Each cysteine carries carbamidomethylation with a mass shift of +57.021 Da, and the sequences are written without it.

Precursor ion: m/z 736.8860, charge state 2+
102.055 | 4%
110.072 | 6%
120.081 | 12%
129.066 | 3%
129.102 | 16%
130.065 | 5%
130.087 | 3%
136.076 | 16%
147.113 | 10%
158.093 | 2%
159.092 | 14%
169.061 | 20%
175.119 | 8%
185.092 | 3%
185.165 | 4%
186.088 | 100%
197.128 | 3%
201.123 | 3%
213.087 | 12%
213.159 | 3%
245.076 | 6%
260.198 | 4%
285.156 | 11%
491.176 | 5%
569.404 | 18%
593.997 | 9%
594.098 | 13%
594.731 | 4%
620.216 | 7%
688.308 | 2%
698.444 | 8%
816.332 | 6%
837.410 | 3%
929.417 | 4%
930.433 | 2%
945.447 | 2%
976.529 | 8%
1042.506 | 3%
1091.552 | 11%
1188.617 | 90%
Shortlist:
1) GQVPDYDEPVILK, probability 99%
Chemical formula: C67H105N15O22 | Monoisotopic mass: 1471.7559 Da | Explained intensity: 79% | Protein match: Developmentally regulated GTP-binding protein, putative (Tb10.6k15.3970, Q38AS7) | Species: Trypanosoma brucei | Measured neutral mass: 1471.757 Da | Order not shown by the fragments: G1-Q2, Y6-D7, P9-I11
Ions assigned:
186.088,b2
1188.617,y10
169.061,b2-NH3
569.404,y5
136.076,immonium Y
129.102,y1-H2O
213.087,int PD
285.156,b3
1091.552,y9
147.113,y1
698.444,y6
976.529,y8
620.216,int PDYDE
245.076,int DE
491.176,int PDYD
102.055,immonium E
185.165,int VI-CO
260.198,y2
130.087,y1-NH3
213.159,int VI
185.092,int PD-CO
197.128,int VP
158.093,a2

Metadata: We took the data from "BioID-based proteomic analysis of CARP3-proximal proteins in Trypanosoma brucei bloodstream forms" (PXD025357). The origin of the sample is Trypanosoma brucei. Recorded for this sample: material: cells; time: bloodstream form. The digest was prepared with trypsin. MS used: Q Exactive. Where isotope peaks gave a fragment's charge, it was converted to its singly charged m/z.